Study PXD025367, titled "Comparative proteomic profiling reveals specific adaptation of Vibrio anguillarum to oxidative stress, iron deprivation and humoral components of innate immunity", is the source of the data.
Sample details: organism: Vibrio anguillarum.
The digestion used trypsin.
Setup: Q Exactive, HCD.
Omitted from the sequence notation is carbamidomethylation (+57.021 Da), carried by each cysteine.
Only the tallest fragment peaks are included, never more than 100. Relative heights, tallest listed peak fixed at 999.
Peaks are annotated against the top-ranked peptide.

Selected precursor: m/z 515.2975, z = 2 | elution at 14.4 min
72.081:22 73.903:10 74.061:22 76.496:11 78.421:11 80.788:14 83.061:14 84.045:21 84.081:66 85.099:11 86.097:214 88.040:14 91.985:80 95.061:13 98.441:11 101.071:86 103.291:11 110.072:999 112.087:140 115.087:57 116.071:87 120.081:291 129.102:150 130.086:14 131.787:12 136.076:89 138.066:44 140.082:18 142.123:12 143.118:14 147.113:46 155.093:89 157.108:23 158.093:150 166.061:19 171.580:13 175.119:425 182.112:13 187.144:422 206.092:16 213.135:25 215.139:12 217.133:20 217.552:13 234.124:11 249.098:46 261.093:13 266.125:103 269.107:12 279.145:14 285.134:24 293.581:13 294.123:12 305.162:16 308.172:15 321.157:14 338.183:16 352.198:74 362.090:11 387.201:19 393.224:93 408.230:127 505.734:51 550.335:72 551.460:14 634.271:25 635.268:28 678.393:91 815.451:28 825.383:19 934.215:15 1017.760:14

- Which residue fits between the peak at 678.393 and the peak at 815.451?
  Gap: 137.058 | Match: histidine (H) | Residue mass: 137.059

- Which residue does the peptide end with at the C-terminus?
  That is arginine (R).

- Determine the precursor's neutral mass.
  The value is 1028.580 Da, the product of (m/z − 1.00728) and 2.

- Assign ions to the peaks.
  immonium V: 72.081
a1: 74.061
immonium Q-NH3: 84.045
immonium L/I: 86.097
immonium Q: 101.071
immonium H: 110.072
immonium R-NH3: 112.087
immonium Y: 136.076
y1-H2O: 157.108
y1-NH3: 158.093
y1: 175.119
a2: 187.144
b2: 215.139
internal HQ: 266.125
y2-NH3: 321.157
y2: 338.183
b3: 352.198
y6^2: 408.230
y4: 550.335
y5: 678.393
y6: 815.451

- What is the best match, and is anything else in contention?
  TIHQVLYR [probable]

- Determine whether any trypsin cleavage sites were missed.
  There are none.

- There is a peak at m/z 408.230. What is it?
  m/z 408.230 is y6^2: the last 6 residues (HQVLYR), charge 2+.